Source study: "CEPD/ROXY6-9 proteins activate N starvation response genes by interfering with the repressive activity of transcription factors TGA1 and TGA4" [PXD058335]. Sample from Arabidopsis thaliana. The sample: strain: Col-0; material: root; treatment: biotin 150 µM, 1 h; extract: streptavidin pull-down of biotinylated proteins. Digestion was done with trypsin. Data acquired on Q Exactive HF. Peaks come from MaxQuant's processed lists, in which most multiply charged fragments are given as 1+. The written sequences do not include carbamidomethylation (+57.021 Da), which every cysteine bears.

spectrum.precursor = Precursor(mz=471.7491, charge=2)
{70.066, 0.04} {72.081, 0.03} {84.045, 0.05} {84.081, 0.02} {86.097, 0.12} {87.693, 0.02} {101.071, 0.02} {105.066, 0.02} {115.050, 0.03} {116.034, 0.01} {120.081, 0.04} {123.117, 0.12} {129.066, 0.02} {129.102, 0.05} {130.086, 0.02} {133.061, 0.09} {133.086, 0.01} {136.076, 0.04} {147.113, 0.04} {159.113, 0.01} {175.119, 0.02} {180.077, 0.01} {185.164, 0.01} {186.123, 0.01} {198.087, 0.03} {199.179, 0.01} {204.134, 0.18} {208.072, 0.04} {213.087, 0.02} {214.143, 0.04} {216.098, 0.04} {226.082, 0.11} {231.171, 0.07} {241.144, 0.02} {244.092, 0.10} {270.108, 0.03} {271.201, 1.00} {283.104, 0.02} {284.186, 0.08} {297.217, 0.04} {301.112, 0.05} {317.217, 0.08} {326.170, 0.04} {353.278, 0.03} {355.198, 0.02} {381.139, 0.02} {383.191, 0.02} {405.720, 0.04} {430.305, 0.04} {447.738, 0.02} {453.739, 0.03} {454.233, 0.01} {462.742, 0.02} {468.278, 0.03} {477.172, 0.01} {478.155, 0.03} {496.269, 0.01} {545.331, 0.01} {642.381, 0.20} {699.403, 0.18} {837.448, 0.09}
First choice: [Formyl]-SQGPDLLGK [fair, 80%]; S[Formyl]QGPDLLGK [speculative, 5%]
Too few site-determining ions to place the modification firmly.
Measured neutral mass: 941.484 Da
Marked peaks for the first candidate: 70.066 (imm P), 84.045 (imm Q-NH3), 84.081 (imm K-NH3), 86.097 (imm L/I), 101.071 (imm Q), 116.034 (b1), 129.102 (y1-H2O), 130.086 (y1-NH3), 147.113 (y1), 186.123 (y2-H2O), 204.134 (y2), 216.098 (a2), 226.082 (b2-H2O), 244.092 (b2), 270.108 (internal-GPD), 283.104 (b3-H2O), 301.112 (b3), 317.217 (y3), 326.170 (internal-PDL), 381.139 (b4-NH3), 383.191 (internal-GPDL), 405.720 (y8-NH3²⁺), 430.305 (y4), 462.742 (p-H2O²⁺), 545.331 (y5), 642.381 (y6), 699.403 (y7)